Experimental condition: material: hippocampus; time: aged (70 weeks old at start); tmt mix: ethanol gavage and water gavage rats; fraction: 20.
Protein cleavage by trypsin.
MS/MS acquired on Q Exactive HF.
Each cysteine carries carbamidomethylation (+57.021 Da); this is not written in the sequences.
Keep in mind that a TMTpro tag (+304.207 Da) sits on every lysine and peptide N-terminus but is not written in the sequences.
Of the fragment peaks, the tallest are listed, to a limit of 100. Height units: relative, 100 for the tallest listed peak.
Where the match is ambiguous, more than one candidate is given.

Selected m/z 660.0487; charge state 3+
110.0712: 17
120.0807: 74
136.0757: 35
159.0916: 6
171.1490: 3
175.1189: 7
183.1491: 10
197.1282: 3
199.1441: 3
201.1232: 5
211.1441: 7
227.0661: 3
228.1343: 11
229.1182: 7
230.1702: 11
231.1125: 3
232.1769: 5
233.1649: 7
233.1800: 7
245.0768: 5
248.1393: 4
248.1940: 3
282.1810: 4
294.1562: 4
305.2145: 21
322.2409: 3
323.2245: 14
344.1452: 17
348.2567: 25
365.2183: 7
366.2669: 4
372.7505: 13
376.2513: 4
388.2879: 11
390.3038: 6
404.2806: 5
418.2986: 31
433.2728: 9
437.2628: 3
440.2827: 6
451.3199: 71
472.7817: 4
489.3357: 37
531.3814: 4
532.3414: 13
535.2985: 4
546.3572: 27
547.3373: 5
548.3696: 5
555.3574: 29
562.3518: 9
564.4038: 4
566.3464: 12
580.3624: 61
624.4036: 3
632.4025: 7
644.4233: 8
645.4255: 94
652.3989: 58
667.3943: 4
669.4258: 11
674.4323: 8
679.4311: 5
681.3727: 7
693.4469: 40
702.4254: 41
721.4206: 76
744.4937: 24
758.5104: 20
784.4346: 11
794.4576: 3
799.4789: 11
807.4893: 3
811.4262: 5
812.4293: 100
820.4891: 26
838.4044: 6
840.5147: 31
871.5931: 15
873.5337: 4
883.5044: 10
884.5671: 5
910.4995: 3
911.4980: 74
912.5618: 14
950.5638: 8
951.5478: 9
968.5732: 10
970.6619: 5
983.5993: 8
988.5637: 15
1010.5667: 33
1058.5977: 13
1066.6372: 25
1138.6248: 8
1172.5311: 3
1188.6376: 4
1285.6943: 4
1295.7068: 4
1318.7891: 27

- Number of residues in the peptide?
  Its length is 11 residues.

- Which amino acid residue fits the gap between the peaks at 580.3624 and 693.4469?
  They sit 113.0845 apart, and that matches leucine or isoleucine (L/I) (residue mass 113.0841).

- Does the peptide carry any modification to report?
  No reportable modification.

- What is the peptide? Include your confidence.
  LAYCVVQFLEK (0.99)

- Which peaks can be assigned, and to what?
    451.3199 y1
  580.3624 y2
  693.4469 y3
  840.5147 y4
  968.5732 y5
  418.2986 b1
  489.3357 b2
  652.3989 b3
  812.4293 b4
  911.4980 b5
  1010.5667 b6
  1138.6248 b7
  1285.6943 b8
  562.3518 y2-H2O
  950.5638 y5-H2O
  951.5478 y5-NH3
  390.3038 a1
  624.4036 a3
  784.4346 a4
  883.5044 a5
  171.1490 int VV-CO
  199.1441 int VV
  228.1343 int VQ
  120.0807 immonium F
  136.0757 immonium Y
  305.2145 whole tag

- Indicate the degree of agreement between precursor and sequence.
  Calculated m/z: 660.0491; error: -0.6 ppm.

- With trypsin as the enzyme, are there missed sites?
  No missed cleavages.